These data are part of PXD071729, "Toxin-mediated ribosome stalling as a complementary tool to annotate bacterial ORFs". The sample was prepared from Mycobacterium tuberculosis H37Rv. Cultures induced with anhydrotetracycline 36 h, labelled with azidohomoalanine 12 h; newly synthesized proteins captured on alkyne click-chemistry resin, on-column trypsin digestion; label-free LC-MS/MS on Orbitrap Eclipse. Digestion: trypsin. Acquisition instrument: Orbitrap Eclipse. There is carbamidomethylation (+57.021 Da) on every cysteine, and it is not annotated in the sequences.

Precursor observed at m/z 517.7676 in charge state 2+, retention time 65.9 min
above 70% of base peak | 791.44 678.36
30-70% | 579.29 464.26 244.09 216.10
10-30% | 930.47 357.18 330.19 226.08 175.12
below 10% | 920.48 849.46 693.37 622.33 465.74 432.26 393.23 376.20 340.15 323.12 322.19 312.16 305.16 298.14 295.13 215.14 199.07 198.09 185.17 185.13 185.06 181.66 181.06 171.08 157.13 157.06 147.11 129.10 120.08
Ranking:
1. NEIVDAAFR (almost certain)
Modifications: none
Chemical formula: C45H71N13O15
Theoretical neutral mass: 1033.5193 Da
Matched intensity: 79%
Backbone bonds with an ion: 8 of 8
Taxon: Mycobacterium tuberculosis
Marked peaks:
- 678.36: y6
- 791.44: y7
- 244.09: b2
- 579.29: y5
- 464.26: y4
- 216.10: a2
- 357.18: b3
- 226.08: b2-H2O
- 175.12: y1
- 393.23: y3
- 120.08: Imm-F
- 305.16: y2-NH3
- 340.15: b3-NH3
- 920.48: y8
- 376.20: y3-NH3
- 322.19: y2